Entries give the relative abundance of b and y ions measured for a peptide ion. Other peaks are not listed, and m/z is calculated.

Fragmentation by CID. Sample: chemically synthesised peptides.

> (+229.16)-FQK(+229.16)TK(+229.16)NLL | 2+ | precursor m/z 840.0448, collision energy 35
377.2386 7 b1
505.2972 4 b2
587.8998 3 y6(2+)
651.9291 14 y7(2+)
660.9340 28 b5(2+)
716.4868 9 y4
717.9554 100 b6(2+)
774.4975 92 b7(2+)
817.5345 40 y5
862.5551 9 b3
963.6028 4 b4
1174.7924 9 y6
1302.8510 11 y7

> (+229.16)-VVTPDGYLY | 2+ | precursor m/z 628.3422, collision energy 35
182.0812 3 y1
295.1652 30 y2
329.2386 5 b1
428.3070 12 b2
458.2286 7 y3
515.2500 30 y4
529.3547 72 b3
727.3297 8 y6
741.4344 2 b5
798.4559 13 b6
828.3774 7 y7
927.4458 2 y8
961.5192 100 b7
1074.6033 10 b8

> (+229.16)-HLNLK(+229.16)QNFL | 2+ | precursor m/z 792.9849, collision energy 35
367.2291 26 b1
480.3132 16 b2
532.8527 21 b5(2+)
594.3561 18 b3
596.8820 28 b6(2+)
653.9034 65 b7(2+)
707.4402 17 b4
727.4376 100 b8(2+)
878.5297 25 y5
991.6138 15 y6
1064.6981 7 b5
1105.6567 41 y7
1192.7566 2 b6
1218.7407 39 y8

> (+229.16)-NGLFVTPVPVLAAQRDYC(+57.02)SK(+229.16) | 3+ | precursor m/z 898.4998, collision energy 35
344.2131 12 b1
376.2757 15 y1
393.7045 1 y4(2+)
401.2346 20 b2
463.3078 8 y2
514.3187 39 b3
529.2686 2 y6(2+)
593.2979 2 y7(2+)
623.3384 7 y3
628.8164 6 y8(2+)
661.3871 54 b4
664.3350 6 y9(2+)
720.8770 7 y10(2+)
760.4555 40 b5
770.4112 4 y11(2+)
786.4017 42 y4
818.9376 45 y12(2+)
861.5032 40 b6
868.4717 20 y13(2+)
901.4287 4 y5
916.9982 81 y14(2+)
954.5489 50 b16(2+)
958.5559 4 b7
967.5220 83 y15(2+)
1017.0562 62 y16(2+)
1036.0806 5 b17(2+)
1057.6244 30 b8
1090.5905 100 y17(2+)
1116.0958 2 b18(2+)
1147.1324 20 y18(2+)
1154.6771 2 b9
1159.6118 13 b19(2+)
1175.6432 38 y19(2+)
1185.5884 4 y7
1253.7455 4 b10
1256.6255 4 y8
1327.6626 5 y9
1366.8296 4 b11
1437.8667 2 b12
1440.7467 4 y10
1508.9038 1 b13
1636.9624 10 b14
1735.9363 1 y13
1832.9890 2 y14

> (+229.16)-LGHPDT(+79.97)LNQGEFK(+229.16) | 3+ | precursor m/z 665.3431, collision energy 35
317.6974 2 b4(2+)
326.6970 1 y3(2+)
343.2543 4 b1
375.2108 15 b5(2+)
376.2757 33 y1
400.2757 3 b2
419.2370 1 y5(2+)
465.7178 5 b6(2+)
476.2585 5 y6(2+)
522.2598 8 b7(2+)
523.3442 45 y2
532.8005 3 y7(2+)
537.3347 41 b3
579.2813 41 b8(2+)
623.3076 22 y8(2+)
634.3874 81 b4
643.3106 100 b9(2+)
652.3867 29 y3
671.8214 8 b10(2+)
680.8210 18 y9(2+)
709.4082 45 y4
729.3474 21 y10(2+)
736.3427 34 b11(2+)
749.4144 3 b5
797.8768 6 y11(2+)
809.8768 10 b12(2+)
826.3876 12 y12(2+)
837.4668 12 y5
930.4283 4 b6
951.5097 20 y6
1043.5125 2 b7
1064.5938 4 y7
1157.5553 5 b8
1245.6078 2 y8

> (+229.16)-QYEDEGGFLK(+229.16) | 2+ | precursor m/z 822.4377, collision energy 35
358.2288 14 b1
376.2757 30 y1
489.3598 10 y2
521.2921 14 b2
562.2953 5 y8(2+)
636.4282 5 y3
643.8270 3 y9(2+)
650.3347 28 b3
693.4497 8 y4
750.4711 30 y5
765.3616 100 b4
879.5137 70 y6
894.4042 27 b5
951.4257 4 b6
994.5406 22 y7
1008.4471 6 b7
1123.5833 13 y8
1155.5156 16 b8
1268.5996 13 b9
1286.6466 30 y9

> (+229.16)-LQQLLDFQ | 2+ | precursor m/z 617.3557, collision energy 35
294.1448 35 y2
343.2543 3 b1
409.1718 39 y3
471.3128 34 b2
522.2559 15 y4
599.3714 25 b3
635.3399 7 y5
712.4555 32 b4
763.3985 6 y6
825.5396 100 b5
891.4570 2 y7
940.5665 89 b6
1087.6349 83 b7

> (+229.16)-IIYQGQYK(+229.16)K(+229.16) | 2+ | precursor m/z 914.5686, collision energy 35
343.2543 18 b1
376.2757 16 y1
456.3383 22 b2
541.3422 4 y5(2+)
605.3714 2 y6(2+)
619.4017 13 b3
686.9031 11 y7(2+)
726.9344 15 b8(2+)
733.5336 14 y2
743.4451 32 y8(2+)
747.4603 20 b4
804.4817 7 b5
896.5970 100 y3
932.5403 10 b6
1024.6555 3 y4
1081.6770 39 y5
1095.6036 7 b7
1209.7356 17 y6
1372.7990 35 y7
1452.8615 8 b8
1485.8829 25 y8

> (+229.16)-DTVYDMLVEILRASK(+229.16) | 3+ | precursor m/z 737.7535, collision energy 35
345.1971 13 b1
345.7266 3 y4(2+)
376.2757 13 y1
402.2687 7 y5(2+)
446.2448 8 b2
458.8107 35 y6(2+)
463.3078 17 y2
523.3320 3 y7(2+)
534.3448 54 y3
545.3132 14 b3
572.8662 7 y8(2+)
629.4082 6 y9(2+)
690.4460 6 y4
694.9285 100 y10(2+)
708.3766 7 b4
752.4420 11 y11(2+)
803.5300 3 y5
823.4035 61 b5
833.9736 34 y12(2+)
839.4578 15 b12(2+)
874.9764 4 b13(2+)
883.5078 17 y13(2+)
916.6141 3 y6
918.4924 6 b14(2+)
934.0317 49 y14(2+)
954.4440 21 b6
1045.6567 4 y7
1067.5281 18 b7
1144.7251 3 y8
1166.5964 10 b8
1257.8092 1 y9
1295.6390 17 b9
1408.7231 1 b10

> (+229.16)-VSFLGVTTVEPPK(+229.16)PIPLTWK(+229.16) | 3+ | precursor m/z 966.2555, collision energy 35
376.2757 5 y1
388.7470 2 y4(2+)
416.2707 5 b2
437.2734 1 y5(2+)
493.8155 1 y6(2+)
562.3550 3 y2
563.3391 4 b3
663.4027 4 y3
676.4232 7 b4
720.9708 18 y8(2+)
733.4446 8 b5
769.4971 6 y9(2+)
776.4868 1 y4
818.0236 100 y10(2+)
832.5130 8 b6
873.5396 23 y5
882.5449 5 y11(2+)
907.5450 24 b13(2+)
933.5607 29 b7
982.6029 5 y13(2+)
986.6236 2 y6
1012.6135 7 b15(2+)
1033.1267 3 y14(2+)
1034.6084 4 b8
1061.1398 4 b16(2+)
1082.6609 1 y15(2+)
1083.6764 17 y7
1111.1716 7 y16(2+)
1117.6819 6 b17(2+)
1133.6768 6 b9
1167.7137 3 y17(2+)
1168.2057 4 b18(2+)
1241.2479 2 y18(2+)
1261.2454 3 b19(2+)
1262.7194 37 b10
1284.7639 6 y19(2+)
1359.7721 2 b11
1456.8250 1 b12
1537.9871 2 y9
1635.0398 4 y10